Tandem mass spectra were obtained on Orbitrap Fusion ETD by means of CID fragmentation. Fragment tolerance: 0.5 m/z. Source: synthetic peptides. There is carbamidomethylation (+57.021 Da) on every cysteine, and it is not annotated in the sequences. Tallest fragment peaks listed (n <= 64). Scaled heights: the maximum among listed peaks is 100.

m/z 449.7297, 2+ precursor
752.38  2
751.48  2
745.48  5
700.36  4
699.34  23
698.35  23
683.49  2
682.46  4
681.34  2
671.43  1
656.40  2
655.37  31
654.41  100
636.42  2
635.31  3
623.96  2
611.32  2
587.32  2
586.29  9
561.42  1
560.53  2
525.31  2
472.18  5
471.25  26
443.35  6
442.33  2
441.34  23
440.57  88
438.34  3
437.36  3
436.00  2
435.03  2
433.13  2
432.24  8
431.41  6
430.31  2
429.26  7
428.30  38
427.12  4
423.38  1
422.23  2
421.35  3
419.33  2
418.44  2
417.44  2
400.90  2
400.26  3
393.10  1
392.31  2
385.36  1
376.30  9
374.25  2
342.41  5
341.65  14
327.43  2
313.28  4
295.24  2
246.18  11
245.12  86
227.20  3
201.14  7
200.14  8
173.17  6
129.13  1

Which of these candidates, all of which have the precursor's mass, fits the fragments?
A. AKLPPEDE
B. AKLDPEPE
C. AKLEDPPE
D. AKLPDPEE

It is B, AKLDPEPE.

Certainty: 0.99
Ion assignments: 245.12: y2, 471.25: y4, 586.29: y5, 699.34: y6, 200.14: b2, 313.28: b3, 428.30: b4, 525.31: b5, 654.41: b6, 376.30: b7²⁺, 227.20: y2-H2O, 400.26: a4, 440.57: parent-H2O²⁺, 429.26: b4+i, 472.18: y4+i, 587.32: y5+i, 655.37: b6+i, 700.36: y6+i